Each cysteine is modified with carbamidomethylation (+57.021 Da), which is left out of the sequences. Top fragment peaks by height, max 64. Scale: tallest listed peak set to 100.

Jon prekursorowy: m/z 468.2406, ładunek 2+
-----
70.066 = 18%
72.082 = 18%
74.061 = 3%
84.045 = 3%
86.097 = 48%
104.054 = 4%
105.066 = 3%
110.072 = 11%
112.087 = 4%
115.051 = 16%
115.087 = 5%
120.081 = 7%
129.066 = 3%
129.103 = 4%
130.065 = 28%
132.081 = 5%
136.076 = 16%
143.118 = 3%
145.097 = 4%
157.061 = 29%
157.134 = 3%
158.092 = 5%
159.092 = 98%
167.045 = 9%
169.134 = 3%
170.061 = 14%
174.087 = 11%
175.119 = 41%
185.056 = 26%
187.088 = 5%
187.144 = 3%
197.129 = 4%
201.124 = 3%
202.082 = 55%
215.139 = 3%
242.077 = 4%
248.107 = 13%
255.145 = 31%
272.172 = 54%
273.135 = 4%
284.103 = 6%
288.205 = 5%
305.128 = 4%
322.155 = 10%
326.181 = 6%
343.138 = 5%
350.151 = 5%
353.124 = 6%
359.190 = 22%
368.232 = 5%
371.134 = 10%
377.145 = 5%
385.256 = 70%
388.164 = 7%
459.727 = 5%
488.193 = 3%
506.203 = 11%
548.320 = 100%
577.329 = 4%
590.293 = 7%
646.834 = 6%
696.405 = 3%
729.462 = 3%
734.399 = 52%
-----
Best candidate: SNWYLPR (prob. 0.99)
PTMs: none
Error: +0.6 ppm
Cleavages seen: 5 of 6
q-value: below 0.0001
Protein match: Integral membrane export protein (FRAAL0423, Q0RTK0)
Residues: 706-712
Observed mass: 934.467 Da
Marked peaks: {"y(4)": 548.320, "imm(W)": 159.092, "y(3)": 385.256, "b(2)": 202.082, "y(2)": 272.172, "y(5)": 734.399, "imm(L/I)": 86.097, "y(1)": 175.119, "y(2)-17": 255.145, "b(2)-17": 185.056, "y(5)-17^2": 359.190, "imm(P)": 70.066, "imm(Y)": 136.076, "a(2)": 174.087, "b(3)-17": 371.134, "internal-WY-28": 322.155, "b(3)": 388.164, "y(3)-17": 368.232, "internal-WY": 350.151, "y(1)-17": 158.092, "parent-17^2": 459.727, "imm(R-17)": 112.087}

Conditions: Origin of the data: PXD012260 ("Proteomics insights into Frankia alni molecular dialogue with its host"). The sample was taken from Frankia alni ACN14a. Sample details: strain: ACN14a. The protease used was trypsin. Spectra from Q Exactive.